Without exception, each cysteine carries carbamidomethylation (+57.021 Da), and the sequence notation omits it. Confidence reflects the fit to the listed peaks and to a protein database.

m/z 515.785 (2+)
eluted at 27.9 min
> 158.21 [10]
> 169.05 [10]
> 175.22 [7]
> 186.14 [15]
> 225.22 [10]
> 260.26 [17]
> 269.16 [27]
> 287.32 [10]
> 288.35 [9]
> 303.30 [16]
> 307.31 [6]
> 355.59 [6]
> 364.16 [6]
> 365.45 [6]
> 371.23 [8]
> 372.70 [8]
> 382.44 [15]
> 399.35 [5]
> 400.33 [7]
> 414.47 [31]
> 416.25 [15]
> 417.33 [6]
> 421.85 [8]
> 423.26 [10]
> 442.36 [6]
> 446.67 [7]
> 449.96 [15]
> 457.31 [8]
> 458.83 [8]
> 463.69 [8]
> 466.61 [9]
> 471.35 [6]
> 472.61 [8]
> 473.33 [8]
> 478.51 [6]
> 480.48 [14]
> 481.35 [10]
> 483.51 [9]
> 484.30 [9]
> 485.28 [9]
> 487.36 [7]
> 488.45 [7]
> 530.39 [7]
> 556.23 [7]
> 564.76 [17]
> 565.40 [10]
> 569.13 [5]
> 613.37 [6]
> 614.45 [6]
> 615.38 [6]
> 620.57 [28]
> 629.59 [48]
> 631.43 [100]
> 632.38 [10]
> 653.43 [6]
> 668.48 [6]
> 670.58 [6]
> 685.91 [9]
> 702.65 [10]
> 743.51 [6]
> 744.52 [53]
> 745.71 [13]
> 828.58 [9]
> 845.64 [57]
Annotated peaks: 175.22 [y1], 303.30 [y2], 416.25 [y3], 631.43 [y5], 744.52 [y6], 845.64 [y7], 423.26 [y7²⁺], 458.83 [y8²⁺], 186.14 [b2], 287.32 [b3], 400.33 [b4], 615.38 [b6], 399.35 [y3-NH3], 485.28 [y4-H2O], 613.37 [y5-H2O], 414.47 [y7-H2O²⁺], 169.05 [b2-NH3], 269.16 [b3-H2O], 158.21 [a2 or y1-NH3], 828.58 [y7-NH3 or a8], 417.33 [y3 13C], 632.38 [y5 13C], 745.71 [y6 13C]
Peptide: NATIQSLQR, high, 99%
Mods: none | Elemental formula: C42H75N15O15 | Intensity explained: 52% | Source protein: Protein lava lamp (lva, Q8MSS1) | Protein positions: 1265-1273 | Species: Drosophila melanogaster | Measured neutral mass: 1029.555 Da

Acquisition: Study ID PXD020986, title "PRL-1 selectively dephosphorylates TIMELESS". The material is from Drosophila melanogaster. Experimental condition: strain: S2; material: cells, immunoprecipitated gel band. Protein digestion was performed with trypsin. MS2 spectra: CID, acquired on LTQ Orbitrap Elite. Fragment masses are of low resolution, good to about 0.5 m/z.